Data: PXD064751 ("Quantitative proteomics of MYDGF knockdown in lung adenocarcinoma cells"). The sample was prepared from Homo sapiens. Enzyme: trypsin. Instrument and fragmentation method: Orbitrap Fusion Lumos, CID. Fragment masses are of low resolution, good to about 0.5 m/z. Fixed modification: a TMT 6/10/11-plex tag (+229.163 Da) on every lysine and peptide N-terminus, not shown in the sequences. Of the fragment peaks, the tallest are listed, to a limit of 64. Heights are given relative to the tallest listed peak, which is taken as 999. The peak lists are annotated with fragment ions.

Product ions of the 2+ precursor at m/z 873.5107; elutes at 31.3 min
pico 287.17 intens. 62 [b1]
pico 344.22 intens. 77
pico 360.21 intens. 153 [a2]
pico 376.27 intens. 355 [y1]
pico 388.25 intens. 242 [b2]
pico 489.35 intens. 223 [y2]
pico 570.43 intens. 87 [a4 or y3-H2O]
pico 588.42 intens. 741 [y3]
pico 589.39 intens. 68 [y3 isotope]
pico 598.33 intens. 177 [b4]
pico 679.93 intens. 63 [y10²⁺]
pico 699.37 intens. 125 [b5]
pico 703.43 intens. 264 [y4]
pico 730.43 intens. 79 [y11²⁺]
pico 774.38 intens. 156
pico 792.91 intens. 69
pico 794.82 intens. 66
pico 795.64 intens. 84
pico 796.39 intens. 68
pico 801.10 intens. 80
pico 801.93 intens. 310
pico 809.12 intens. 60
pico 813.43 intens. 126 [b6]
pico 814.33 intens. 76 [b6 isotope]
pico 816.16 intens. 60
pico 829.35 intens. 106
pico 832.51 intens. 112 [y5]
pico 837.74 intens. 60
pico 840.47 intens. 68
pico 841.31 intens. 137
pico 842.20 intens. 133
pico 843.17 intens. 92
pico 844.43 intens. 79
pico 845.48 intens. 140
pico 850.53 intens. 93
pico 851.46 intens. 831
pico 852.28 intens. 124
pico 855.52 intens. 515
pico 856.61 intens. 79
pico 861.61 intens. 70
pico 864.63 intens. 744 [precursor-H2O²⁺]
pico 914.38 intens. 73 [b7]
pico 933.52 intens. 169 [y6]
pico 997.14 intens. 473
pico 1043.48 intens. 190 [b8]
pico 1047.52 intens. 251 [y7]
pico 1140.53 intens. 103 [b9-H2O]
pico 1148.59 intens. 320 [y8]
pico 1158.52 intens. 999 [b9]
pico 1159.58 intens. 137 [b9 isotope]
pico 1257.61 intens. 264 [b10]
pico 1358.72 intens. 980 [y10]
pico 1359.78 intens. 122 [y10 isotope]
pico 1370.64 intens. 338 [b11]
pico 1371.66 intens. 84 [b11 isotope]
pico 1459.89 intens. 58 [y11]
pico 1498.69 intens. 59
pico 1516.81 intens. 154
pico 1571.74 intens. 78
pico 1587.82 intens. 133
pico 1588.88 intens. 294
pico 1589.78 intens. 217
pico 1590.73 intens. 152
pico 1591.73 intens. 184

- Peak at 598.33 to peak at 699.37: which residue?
  A difference of 101.04 is observed; it matches threonine (T), residue mass 101.05.

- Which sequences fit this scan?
  GTPLTNTEDVLK
Confidence in the match: 0.99
Alternative assignments: n/a